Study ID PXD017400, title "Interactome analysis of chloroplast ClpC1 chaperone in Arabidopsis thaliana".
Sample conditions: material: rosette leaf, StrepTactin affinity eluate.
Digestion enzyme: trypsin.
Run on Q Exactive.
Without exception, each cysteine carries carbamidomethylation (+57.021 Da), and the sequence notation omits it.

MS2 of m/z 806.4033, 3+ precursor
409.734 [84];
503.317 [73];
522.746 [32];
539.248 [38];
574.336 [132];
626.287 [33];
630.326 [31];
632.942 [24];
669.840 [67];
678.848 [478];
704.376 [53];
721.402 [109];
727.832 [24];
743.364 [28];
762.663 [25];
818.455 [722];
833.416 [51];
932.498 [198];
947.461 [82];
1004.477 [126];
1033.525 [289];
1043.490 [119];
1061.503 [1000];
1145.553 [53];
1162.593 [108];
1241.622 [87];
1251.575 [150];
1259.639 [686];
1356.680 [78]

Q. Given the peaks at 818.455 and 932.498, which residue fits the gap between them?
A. A residue mass of 114.043, that of asparagine (N), matches the observed gap of 114.043.

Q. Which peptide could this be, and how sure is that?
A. LRAAYEENGGPPETNPFASGAIR, probability 0.99

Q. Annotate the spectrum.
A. y8++ (409.73), b10-NH3++ (522.75), PPETN internal (539.25), y6 (574.34), y12++ (630.33), y13-H2O++ (669.84), y13++ (678.85), b6 (704.38), y7 (721.40), b14++ (743.36), y8 (818.46), b7 (833.42), y9 (932.50), b8 (947.46), b9 (1004.48), b10-H2O (1043.49), b10 (1061.50), y11-NH3 (1145.55), y11 (1162.59), y12-H2O (1241.62), y12 (1259.64), y13 (1356.68)

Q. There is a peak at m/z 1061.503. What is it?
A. What appears at m/z 1061.503 is b10, namely the first 10 residues (LRAAYEENGG), charge 1+.

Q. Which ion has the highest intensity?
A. m/z 1061.503 is labelled b10, which refers to the first 10 residues (LRAAYEENGG), charge 1+.

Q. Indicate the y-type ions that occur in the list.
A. y6, y7, y8, y9, y11, y12 and y13.

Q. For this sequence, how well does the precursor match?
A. Using the theoretical m/z of 806.3997, one obtains an error of +4.5 ppm.